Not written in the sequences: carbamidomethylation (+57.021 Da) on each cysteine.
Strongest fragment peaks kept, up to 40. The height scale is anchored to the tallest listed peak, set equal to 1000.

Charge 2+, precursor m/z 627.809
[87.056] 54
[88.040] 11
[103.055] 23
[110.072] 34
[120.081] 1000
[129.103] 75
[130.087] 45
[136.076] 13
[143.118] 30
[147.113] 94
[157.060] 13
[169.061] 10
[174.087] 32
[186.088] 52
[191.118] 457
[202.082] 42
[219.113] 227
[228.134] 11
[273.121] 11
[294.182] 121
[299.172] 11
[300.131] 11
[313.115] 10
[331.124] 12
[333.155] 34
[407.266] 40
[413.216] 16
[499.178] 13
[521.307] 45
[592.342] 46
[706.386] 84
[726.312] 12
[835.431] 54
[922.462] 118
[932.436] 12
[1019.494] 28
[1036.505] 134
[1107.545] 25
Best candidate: FANSENANLFK (0.99)
Share of listed intensity explained: 94%
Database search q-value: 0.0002
Order taken from the database: none
Identified fragments: 87.056 -> imm(N), 120.081 -> imm(F), 129.103 -> y(1)-H2O, 130.087 -> y(1)-NH3, 147.113 -> y(1), 174.087 -> int NS-CO, 186.088 -> int AN, 191.118 -> a(2), 202.082 -> int NS, 219.113 -> b(2), 228.134 -> int NL, 273.121 -> int ANS, 294.182 -> y(2), 299.172 -> int ANL, 300.131 -> int NAN, 313.115 -> int NSE-H2O, 331.124 -> int NSE, 333.155 -> b(3), 407.266 -> y(3), 413.216 -> int NANL, 521.307 -> y(4), 592.342 -> y(5), 706.386 -> y(6), 835.431 -> y(7), 922.462 -> y(8), 1019.494 -> y(9)-NH3, 1036.505 -> y(9), 1107.545 -> y(10)

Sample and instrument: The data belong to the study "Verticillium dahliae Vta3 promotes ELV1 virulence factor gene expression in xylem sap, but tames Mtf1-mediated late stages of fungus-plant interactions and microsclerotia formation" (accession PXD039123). Organism: Verticillium dahliae JR2. Sample conditions: strain: JR2; material: mycelium; medium: potato dextrose medium; time: 5 days growth; extract: GFP-Trap pull-down eluate. Enzymatic digestion was performed using trypsin. Tandem mass spectra were obtained on Q Exactive HF. Charge deconvolution was applied to those fragments whose charge was readable.